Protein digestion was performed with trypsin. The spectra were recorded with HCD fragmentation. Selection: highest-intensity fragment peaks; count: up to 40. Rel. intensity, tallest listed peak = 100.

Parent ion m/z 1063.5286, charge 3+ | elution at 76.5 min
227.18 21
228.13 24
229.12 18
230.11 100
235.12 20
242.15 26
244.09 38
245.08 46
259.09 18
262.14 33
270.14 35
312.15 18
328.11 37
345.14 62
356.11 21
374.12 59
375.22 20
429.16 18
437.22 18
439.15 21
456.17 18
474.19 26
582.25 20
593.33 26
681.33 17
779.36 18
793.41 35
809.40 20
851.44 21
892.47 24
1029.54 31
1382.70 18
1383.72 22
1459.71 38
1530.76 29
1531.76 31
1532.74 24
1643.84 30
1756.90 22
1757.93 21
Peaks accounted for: 262.14: y2 +DK, 375.22: y3 +I, 593.33: y5 +AF, 793.41: y7 +AE, 892.47: y8 +V, 1029.54: y9 +H, 1459.71: y13, 1530.76: y14 +A, 1643.84: y15 +L, 1756.90: y16 +I, 230.11: b2 +TQ, 345.14: b3 +D, 474.19: b4 +E, 328.11: b3-NH3, 456.17: b4-H2O, 227.18: int II, 229.12: int EV, 242.15: int LAG, 244.09: int QD, 245.08: int DE, 259.09: int EE, 356.11: int DEE-H2O, 374.12: int DEE, 1531.76: y14 isotope
Match: TQDEEVGDGTTSVIILAGEMLHVAEAFIDK [0.90]
PTMs: none
Elemental formula: C138H222N34O50S
Mass error: +1.4 ppm
Bond coverage: 13 of 29
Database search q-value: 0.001
Measured neutral mass: 3187.564 Da
Order not fixed by the main ion series: T1-Q2, E5-I14, G18-L21, A24-E25, A26-F27, D29-K30